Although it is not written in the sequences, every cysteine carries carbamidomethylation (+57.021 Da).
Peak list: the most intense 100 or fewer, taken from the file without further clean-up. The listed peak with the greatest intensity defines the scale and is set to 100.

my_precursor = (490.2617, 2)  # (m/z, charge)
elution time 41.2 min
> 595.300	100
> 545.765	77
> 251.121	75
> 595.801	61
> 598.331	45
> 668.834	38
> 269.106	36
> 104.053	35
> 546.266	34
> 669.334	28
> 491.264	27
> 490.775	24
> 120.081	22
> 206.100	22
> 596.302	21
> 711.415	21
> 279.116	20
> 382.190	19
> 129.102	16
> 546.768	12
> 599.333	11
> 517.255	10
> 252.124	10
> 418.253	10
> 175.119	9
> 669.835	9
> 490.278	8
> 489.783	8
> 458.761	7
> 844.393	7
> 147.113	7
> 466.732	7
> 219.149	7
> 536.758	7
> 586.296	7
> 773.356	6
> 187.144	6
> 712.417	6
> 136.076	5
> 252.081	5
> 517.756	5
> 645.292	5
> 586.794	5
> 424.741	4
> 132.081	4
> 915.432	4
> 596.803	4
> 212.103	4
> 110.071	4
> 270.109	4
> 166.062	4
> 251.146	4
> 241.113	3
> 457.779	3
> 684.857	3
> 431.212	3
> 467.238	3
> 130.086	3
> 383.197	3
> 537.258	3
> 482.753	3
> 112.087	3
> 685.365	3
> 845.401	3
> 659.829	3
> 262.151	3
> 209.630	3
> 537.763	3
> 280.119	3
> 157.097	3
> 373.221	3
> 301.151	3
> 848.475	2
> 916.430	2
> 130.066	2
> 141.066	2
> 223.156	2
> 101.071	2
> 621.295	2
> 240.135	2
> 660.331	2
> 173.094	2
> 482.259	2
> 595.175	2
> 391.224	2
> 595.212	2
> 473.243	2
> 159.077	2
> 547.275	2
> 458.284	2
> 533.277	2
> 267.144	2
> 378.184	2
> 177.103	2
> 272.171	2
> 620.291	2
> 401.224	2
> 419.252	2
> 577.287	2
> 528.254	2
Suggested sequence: MHLPQPTR - 0.99
Formula: C42H70N14O11S
Intensity explained: 20%
Cleavages seen: 5 of 7
Organism: Bacteroides intestinalis
Precursor neutral mass: 978.509 Da
Interpreted peaks:
  101.071 imm. Q
  104.053 imm. M
  110.071 imm. H
  112.087 imm. R-17
  175.119 y1
  241.113 a2
  269.106 b2
  270.109 b2 M+1
  373.221 y3
  382.190 b3
  383.197 b3 M+1
  424.741 y7(2+)
  598.331 y5
  599.333 y5 M+1
  711.415 y6
  712.417 y6 M+1
  848.475 y7

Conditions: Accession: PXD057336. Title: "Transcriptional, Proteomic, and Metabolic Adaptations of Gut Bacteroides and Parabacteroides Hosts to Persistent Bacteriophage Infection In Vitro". enzyme=trypsin. MS/MS on Orbitrap Exploris 480, fragmentation by HCD.